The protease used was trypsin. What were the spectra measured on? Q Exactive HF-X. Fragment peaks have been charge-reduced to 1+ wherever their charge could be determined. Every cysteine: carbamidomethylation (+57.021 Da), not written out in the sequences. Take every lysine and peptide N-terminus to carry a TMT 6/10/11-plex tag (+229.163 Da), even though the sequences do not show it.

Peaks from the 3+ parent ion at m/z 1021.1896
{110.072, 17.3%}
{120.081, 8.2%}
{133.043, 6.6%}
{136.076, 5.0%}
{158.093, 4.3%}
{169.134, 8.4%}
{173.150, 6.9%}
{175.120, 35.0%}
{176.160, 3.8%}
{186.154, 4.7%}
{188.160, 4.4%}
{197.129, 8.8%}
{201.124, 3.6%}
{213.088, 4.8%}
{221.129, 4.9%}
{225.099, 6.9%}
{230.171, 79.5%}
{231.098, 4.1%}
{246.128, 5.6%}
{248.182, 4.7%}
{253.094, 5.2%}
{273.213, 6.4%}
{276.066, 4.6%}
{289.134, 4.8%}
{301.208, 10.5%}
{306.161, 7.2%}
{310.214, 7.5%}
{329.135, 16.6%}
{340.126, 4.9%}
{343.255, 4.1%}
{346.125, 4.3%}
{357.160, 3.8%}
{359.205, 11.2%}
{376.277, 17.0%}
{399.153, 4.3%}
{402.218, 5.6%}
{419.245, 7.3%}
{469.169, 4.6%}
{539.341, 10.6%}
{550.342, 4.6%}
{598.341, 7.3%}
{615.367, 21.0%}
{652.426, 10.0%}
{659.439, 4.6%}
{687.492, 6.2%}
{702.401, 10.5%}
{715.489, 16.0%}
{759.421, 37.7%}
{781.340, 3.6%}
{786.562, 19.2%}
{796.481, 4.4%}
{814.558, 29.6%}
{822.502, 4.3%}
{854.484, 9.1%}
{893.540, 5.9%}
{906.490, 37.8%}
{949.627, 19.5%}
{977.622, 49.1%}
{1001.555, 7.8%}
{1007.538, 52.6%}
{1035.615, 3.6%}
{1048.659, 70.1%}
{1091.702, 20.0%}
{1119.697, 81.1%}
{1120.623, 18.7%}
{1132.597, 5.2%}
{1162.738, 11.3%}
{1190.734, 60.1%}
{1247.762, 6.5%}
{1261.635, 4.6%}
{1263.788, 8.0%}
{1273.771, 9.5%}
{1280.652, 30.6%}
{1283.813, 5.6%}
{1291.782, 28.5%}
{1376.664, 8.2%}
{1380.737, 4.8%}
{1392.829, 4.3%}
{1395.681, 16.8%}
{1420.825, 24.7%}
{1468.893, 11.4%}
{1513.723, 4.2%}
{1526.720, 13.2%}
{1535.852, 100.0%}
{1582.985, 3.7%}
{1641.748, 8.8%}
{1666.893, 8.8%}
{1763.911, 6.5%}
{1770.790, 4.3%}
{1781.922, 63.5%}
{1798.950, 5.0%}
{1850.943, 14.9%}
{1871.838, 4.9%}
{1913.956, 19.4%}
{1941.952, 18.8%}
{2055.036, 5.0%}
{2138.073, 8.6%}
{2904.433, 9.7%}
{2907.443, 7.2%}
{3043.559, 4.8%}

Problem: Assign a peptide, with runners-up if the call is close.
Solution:
  AGKVYAAATEDMDCLTFGSPVLMR (confident)

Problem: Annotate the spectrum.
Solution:
b11: 1535.852
b7: 1119.697
whole tag: 230.171
b6: 1048.659
b13: 1781.922
b8: 1190.734
y9: 1007.538
b5: 977.622
y8: 906.490
y7: 759.421
y1: 175.120
y11: 1280.652
b4: 814.558
b9: 1291.782
b10: 1420.825
y5: 615.367
a7: 1091.702
a5: 949.627
a14: 1913.956
a4: 786.562
b14: 1941.952
y10: 1120.623
y12: 1395.681
b3: 715.489
y13: 1526.720
a8: 1162.738
b1: 301.208
y6: 702.401
b9-H2O: 1273.771
int(PV): 197.129
y14: 1641.748
b12: 1666.893
b16-H2O: 2138.073
int(PV-CO): 169.134
imm(F): 120.081
a9: 1263.788
int(PVL): 310.214
y3: 419.245
y5-NH3: 598.341
y2: 306.161
imm(C(cam)): 133.043
b13-H2O: 1763.911
a1: 273.213
a3: 687.492
y3-NH3: 402.218
b15: 2055.036
imm(Y): 136.076
y16: 1871.838
y2-NH3: 289.134
int(TE-H2O): 213.088
int(DC): 276.066
int(TED): 346.125
y1-NH3: 158.093
y15: 1770.790
a10: 1392.829
int(TE): 231.098

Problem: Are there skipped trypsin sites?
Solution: 1 (after K3).

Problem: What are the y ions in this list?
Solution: y1, y2, y3, y5, y6, y7, y8, y9, y10, y11, y12, y13, y14, y15 and y16.

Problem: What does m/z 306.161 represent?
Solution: The m/z 306.161 peak is y2, meaning the last 2 residues (MR), charge 1+.

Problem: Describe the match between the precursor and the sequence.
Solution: theoretical_mz=1021.1902; error=-0.6 ppm.